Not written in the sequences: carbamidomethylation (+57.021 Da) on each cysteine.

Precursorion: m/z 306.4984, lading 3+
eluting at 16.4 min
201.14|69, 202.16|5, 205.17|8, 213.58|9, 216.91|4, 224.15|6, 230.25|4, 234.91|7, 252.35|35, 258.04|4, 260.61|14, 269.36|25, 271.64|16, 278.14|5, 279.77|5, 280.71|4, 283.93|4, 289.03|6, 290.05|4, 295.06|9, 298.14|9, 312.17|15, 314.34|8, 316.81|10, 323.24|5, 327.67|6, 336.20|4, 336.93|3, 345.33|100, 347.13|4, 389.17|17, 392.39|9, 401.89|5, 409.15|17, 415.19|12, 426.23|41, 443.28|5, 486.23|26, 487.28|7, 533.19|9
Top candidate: DLGEATRR
Probability: 98%
Modified residues: none
Precursor error: +0.8 ppm
Bond coverage: 5 of 7
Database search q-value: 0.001
Protein: Pyridoxal 5'-phosphate synthase subunit PdxS (pdxS, P37527)
Position in protein: 131-138
Order not shown by the fragments: T6-R8
Interpreted peaks: 252.35 = y4++, 316.81 = y5++, 345.33 = y6++, 401.89 = y7++, 415.19 = b4, 486.23 = b5, 201.14 = a2, 487.28 = b5 isotope

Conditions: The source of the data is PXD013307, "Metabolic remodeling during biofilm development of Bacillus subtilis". Sampled organism(s): Bacillus subtilis subsp. subtilis NCIB 3610 = ATCC 6051 = DSM 10. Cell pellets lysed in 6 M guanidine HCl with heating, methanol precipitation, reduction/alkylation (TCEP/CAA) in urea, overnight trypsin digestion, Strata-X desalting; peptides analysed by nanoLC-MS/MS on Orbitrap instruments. The sample: strain: NCIB 3610; material: pellicle biofilm cells; time: 32 h. The peptides result from digestion with trypsin. The method of fragmentation was HCD. Expect fragment mass errors of up to 0.5 m/z.